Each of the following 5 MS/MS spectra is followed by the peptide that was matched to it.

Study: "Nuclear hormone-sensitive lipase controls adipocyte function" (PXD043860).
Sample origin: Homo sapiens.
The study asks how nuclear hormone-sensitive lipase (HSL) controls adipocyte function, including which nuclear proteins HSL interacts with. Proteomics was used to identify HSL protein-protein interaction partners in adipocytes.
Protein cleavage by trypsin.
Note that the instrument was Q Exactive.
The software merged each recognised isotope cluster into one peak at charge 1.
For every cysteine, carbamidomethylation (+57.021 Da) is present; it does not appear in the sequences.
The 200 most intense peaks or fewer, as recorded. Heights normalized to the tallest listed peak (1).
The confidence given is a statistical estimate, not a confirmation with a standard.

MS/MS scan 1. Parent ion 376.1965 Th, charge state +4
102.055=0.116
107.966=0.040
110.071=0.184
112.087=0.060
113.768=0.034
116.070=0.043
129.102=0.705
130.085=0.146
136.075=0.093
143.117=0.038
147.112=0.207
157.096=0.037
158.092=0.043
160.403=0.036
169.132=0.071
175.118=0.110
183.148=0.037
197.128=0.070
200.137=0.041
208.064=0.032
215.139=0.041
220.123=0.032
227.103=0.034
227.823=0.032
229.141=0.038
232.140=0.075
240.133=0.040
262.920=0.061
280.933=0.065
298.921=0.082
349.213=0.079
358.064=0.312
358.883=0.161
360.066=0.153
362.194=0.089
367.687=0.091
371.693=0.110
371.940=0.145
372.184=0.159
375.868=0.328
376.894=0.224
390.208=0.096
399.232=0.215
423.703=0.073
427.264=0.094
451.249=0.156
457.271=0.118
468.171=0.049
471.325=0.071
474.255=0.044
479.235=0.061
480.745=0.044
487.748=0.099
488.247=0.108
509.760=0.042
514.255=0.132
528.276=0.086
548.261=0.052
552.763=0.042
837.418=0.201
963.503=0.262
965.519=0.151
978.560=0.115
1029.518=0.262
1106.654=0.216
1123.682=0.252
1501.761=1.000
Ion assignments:
mz,ion
175.118,y1 +R
232.140,y2 +G
390.208,y4 +SA
487.748,y8++
399.232,b3 +RLE
528.276,b4 +E
158.092,y1-NH3
479.235,y8-NH3++
548.261,b8-NH3++
371.693,prec-H2O++++
371.940,prec-NH3++++
1501.761,prec
102.055,imm. E
110.071,imm. H
112.087,imm. R-NH3
136.075,imm. Y
488.247,y8++ isotope
Ranked matches:
  RLEEHRYQSAGR - 99%
Modifications: none
Precursor error: +1.5 ppm

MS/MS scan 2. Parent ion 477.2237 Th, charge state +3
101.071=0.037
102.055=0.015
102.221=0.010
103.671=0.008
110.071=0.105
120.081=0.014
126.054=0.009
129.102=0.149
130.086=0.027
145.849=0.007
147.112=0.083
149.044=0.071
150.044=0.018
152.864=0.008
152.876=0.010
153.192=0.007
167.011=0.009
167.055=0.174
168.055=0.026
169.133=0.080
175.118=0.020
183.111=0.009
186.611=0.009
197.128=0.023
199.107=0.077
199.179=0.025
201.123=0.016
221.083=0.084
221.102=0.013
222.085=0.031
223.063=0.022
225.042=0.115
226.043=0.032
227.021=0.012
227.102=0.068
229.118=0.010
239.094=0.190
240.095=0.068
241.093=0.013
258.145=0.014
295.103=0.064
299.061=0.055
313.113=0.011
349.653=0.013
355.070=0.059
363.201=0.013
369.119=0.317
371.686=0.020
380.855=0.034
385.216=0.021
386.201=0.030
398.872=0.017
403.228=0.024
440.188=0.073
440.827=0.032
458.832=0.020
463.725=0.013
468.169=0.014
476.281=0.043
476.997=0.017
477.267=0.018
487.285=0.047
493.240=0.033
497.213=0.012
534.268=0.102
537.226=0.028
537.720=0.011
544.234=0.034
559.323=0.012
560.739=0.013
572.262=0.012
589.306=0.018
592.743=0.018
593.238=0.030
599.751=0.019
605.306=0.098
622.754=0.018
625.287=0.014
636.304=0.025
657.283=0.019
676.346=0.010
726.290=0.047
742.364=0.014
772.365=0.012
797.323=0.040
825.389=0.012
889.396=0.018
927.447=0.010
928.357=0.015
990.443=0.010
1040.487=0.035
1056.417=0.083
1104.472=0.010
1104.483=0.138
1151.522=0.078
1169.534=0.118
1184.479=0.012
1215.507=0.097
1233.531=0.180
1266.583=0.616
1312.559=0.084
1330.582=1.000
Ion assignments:
mz,ion
147.112,y1 +K
403.228,y3 +QQ
534.268,y4 +M
605.306,y5 +A
742.364,y6 +H
371.686,y6++
889.396,y7 +M(+15.99)
990.443,y8 +T
1104.483,y9 +N
1233.531,y10 +E
1330.582,y11 +P
197.128,b2 +VP
129.102,y1-H2O
130.086,y1-NH3
258.145,y2-NH3
385.216,y3-H2O
386.201,y3-NH3
1040.487,y9-CH4SO
544.234,y9-NH3++
1169.534,y10-CH4SO
1215.507,y10-H2O
1266.583,y11-CH4SO
1312.559,y11-H2O
657.283,y11-NH3++
440.188,b8-NH3++
169.133,a2
199.107,int(PE-CO)
227.102,int(PE)
101.071,imm. Q
102.055,imm. E
110.071,imm. H
Ranked matches:
  VPENTM(+15.99)HAMQQK - 99%
Modifications: oxidation on M6
Precursor error: +0.2 ppm

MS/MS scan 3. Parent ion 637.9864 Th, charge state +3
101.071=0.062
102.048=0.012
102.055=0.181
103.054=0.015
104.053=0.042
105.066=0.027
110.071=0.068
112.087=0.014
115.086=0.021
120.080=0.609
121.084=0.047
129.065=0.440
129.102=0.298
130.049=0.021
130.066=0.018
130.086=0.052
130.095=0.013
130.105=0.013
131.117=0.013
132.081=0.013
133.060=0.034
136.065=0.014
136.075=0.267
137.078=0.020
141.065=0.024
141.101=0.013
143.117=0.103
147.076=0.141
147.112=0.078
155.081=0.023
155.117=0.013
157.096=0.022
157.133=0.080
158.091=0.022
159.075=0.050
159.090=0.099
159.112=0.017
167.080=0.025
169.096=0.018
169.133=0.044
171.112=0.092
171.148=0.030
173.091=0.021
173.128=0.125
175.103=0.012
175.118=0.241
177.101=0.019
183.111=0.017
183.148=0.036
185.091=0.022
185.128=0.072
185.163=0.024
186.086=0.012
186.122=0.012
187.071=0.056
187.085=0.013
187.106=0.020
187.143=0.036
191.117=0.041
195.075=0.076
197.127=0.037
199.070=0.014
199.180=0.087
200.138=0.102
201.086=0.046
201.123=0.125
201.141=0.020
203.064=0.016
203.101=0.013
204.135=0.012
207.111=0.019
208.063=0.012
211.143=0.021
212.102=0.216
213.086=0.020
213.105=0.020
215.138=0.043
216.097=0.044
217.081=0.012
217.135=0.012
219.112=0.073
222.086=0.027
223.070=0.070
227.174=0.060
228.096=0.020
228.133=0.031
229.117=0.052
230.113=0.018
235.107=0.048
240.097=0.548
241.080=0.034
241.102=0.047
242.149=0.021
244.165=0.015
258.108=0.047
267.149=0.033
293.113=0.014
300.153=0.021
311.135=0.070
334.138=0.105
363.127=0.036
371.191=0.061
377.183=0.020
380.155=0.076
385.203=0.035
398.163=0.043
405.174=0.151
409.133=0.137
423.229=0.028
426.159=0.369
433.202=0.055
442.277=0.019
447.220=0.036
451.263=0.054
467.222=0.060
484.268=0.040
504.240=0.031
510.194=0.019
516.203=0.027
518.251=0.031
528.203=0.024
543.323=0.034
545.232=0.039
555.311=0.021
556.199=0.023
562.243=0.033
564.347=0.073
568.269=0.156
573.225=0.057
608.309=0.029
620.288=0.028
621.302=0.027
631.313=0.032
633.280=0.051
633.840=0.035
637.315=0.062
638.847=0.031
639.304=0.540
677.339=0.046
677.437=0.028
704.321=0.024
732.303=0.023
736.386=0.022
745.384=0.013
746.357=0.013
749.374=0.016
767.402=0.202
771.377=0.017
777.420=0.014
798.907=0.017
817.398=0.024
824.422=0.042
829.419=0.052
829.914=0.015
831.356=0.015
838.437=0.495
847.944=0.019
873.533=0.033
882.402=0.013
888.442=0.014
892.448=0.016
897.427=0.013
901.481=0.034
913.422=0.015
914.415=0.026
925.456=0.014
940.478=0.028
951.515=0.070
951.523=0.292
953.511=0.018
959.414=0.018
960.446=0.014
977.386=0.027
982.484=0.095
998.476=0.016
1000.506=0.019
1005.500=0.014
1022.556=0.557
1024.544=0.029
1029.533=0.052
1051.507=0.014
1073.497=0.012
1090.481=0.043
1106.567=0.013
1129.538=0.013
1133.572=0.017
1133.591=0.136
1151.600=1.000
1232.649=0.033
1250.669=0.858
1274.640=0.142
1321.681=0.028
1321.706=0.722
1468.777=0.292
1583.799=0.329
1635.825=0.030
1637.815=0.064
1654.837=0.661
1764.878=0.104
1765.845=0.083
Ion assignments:
mz,ion
175.118,y1 +R
467.222,y3 +YE
568.269,y4 +T
767.402,y6 +KA
838.437,y7 +A
951.523,y8 +L
1022.556,y9 +A
1151.600,y10 +E
1250.669,y11 +V
1321.706,y12 +A
1468.777,y13 +F
1583.799,y14 +D
1654.837,y15 +A
258.108,b2 +EQ
158.091,y1-NH3
621.302,y5-H2O
1133.591,y10-H2O
1232.649,y11-H2O
1637.815,y15-NH3
1764.878,y16-H2O
240.097,b2-H2O
241.080,b2-NH3
311.135,b3-H2O
426.159,b4-H2O
573.225,b5-H2O
102.055,a1
230.113,a2
143.117,int(AV-CO)
155.081,int(AT-H2O)
157.133,int(AL-CO)
159.075,int(AD-CO)
171.112,int(AV)
173.091,int(AT)
185.128,int(AL)
187.071,int(AD)
191.117,int(FA-CO)
200.138,int(AK)
201.086,int(EA)
201.123,int(VE-CO)
219.112,int(FA)
229.117,int(VE)
293.113,int(YE)
300.153,int(AVE)
334.138,int(ADF)
371.191,int(AVEA)
385.203,int(EALA)
405.174,int(ADFA)
447.220,int(FAVE)
101.071,imm. Q
112.087,imm. R-NH3
120.080,imm. F
136.075,imm. Y
121.084,imm. F isotope
137.078,imm. Y isotope
201.141,int(AK) isotope
241.102,b2-H2O isotope
Ranked matches:
  EQADFAVEALAKATYER - 99%
Modifications: none
Precursor error: -0.0 ppm

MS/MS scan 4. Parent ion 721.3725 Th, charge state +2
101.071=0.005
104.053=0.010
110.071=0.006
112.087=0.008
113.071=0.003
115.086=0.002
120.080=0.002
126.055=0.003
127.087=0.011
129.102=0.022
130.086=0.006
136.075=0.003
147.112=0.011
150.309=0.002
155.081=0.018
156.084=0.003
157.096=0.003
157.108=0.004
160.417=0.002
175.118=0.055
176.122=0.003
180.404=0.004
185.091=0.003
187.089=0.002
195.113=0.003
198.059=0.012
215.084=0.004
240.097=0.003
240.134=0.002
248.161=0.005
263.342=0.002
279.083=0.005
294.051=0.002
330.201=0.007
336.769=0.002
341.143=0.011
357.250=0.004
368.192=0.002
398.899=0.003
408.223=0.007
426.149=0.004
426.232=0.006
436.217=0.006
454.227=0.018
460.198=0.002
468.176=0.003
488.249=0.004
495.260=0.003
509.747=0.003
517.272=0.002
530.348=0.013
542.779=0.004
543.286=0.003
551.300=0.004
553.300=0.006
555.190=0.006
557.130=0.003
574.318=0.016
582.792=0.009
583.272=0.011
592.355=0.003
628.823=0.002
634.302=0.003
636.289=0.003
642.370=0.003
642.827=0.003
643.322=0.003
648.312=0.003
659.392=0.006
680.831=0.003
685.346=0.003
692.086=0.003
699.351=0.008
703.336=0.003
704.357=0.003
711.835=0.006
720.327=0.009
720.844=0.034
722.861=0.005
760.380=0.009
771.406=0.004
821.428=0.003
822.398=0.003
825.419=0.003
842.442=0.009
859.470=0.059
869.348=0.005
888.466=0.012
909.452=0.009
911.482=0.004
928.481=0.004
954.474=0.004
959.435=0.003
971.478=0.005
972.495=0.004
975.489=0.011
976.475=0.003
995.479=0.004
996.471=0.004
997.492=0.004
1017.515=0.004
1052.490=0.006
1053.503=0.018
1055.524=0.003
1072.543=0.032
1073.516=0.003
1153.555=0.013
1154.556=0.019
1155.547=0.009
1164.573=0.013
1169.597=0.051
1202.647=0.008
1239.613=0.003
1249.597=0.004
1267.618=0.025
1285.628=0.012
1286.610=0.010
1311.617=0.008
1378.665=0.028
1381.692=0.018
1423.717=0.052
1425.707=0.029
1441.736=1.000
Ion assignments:
mz,ion
175.118,y1 +R
530.348,y4 +AKR
659.392,y5 +E
859.470,y7 +AE
551.300,y9++ +LE
1202.647,y10 +T
240.097,b2 +(-17.03)-QQ
341.143,b3 +T
454.227,b4 +L
583.272,b5 +E
1267.618,b11
157.108,y1-H2O
642.370,y5-NH3
771.406,y6-NH3
842.442,y7-NH3
971.478,y8-NH3
436.217,b4-H2O
636.289,b6-H2O
426.232,a4
1441.736,prec
101.071,imm. Q
112.087,imm. R-NH3
176.122,y1 isotope
Ranked matches:
  (-17.03)-QQTLEAEEAKRR - 90%
Modifications: cyclisation to pyroglutamate on the N-terminus
Precursor error: -1.1 ppm

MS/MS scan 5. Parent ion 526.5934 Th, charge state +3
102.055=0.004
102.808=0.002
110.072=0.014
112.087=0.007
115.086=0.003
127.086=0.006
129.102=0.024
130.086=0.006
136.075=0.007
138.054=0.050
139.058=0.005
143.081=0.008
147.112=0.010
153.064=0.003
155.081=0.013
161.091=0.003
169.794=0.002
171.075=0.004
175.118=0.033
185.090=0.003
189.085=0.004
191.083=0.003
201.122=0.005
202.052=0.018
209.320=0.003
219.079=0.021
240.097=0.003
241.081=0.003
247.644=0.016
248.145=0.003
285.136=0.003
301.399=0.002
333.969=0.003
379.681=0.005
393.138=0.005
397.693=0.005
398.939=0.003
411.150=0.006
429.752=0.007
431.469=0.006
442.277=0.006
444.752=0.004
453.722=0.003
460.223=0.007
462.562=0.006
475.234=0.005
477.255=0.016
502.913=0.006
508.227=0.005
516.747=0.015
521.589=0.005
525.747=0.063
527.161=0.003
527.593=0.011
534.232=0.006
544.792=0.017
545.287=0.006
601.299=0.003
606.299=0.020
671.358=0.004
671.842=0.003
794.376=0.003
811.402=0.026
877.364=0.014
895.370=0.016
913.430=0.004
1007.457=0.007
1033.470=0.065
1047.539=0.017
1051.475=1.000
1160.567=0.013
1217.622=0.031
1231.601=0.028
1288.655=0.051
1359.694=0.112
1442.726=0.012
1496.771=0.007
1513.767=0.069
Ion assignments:
mz,ion
147.112,y1 +K
444.752,y8++
544.792,y10++ +AE
1217.622,y11 +E
1288.655,y12 +A
1359.694,y13 +A
502.913,y14+++ +M(+15.99)
219.079,b2 +AM(+15.99)
129.102,y1-H2O
130.086,y1-NH3
201.122,y2-NH3
671.842,y13-NH3++
1442.726,y14-CH4SO
155.081,b2-CH4SO
191.083,a2
102.055,imm. E
112.087,imm. R-NH3
Ranked matches:
  AM(+15.99)AAEAEASREARAK - 90%
Modifications: oxidation on M2
Precursor error: -2.8 ppm